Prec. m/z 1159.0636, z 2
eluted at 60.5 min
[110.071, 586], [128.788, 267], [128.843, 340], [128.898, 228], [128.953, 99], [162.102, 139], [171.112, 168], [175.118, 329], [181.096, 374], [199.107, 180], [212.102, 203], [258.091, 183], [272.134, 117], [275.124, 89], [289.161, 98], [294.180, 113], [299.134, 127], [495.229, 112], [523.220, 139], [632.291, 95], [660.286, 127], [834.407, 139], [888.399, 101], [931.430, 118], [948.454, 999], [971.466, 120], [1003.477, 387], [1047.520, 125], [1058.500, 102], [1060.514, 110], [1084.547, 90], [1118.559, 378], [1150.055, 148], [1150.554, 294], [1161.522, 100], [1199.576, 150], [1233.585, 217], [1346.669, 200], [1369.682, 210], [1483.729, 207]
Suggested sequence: PTLPNSSHHLDAVPC(+57.02)STTINR, 0.99
Mods: carbamidomethylation on C15 | Elemental formula: C97H157N31O33S | Theoretical neutral mass: 2316.1281 Da | Bonds covered: 10 of 20 | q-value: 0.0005 | Precursor neutral mass: 2316.113 Da | Specificity: one end was not made by the enzyme | Residues the ladder does not order: P1-T2, P4-H8, P14-I19
Peak assignments:
[110.071, 586] (imm(H)), [128.788, 267] (unassigned), [128.843, 340] (unassigned), [128.898, 228] (unassigned), [128.953, 99] (unassigned), [162.102, 139] (unassigned), [171.112, 168] (a2), [175.118, 329] (y1), [181.096, 374] (b2-H2O), [199.107, 180] (b2), [212.102, 203] (internal PN), [258.091, 183] (internal PC(+57.02)), [272.134, 117] (y2-NH3), [275.124, 89] (internal HH), [289.161, 98] (y2), [294.180, 113] (b3-H2O), [299.134, 127] (internal PNS), [495.229, 112] (unassigned), [523.220, 139] (internal PNSSH), [632.291, 95] (unassigned), [660.286, 127] (internal PNSSHH), [834.407, 139] (b8), [888.399, 101] (unassigned), [931.430, 118] (y8-NH3), [948.454, 999] (y8), [971.466, 120] (b9), [1003.477, 387] (y18^2), [1047.520, 125] (y9), [1058.500, 102] (unassigned), [1060.514, 110] (unassigned), [1084.547, 90] (b10), [1118.559, 378] (y10), [1150.055, 148] (precursor-H2O^2), [1150.554, 294] (precursor-NH3^2), [1161.522, 100] (unassigned), [1199.576, 150] (b11), [1233.585, 217] (y11), [1346.669, 200] (y12), [1369.682, 210] (b13), [1483.729, 207] (y13)

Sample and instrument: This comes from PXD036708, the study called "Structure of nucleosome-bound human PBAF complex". The sample was prepared from Homo sapiens. Structural study of the recombinant 13-subunit human PBAF chromatin remodeling complex bound to an in vitro acetylated nucleosome in the ADP-BeF3 state. Cross-linking mass spectrometry of the PBAF-nucleosome complex supported cryo-EM model building; the three runs are repeat injections of one cross-linked sample. Experimental condition: strain: Expi293F; material: purified recombinant PBAF complex bound to acetylated nucleosome; treatment: DSS cross-linking with ADP-BeF3. The proteins underwent trypsin digestion. For these measurements the instrument was Q Exactive and fragmentation was done by HCD.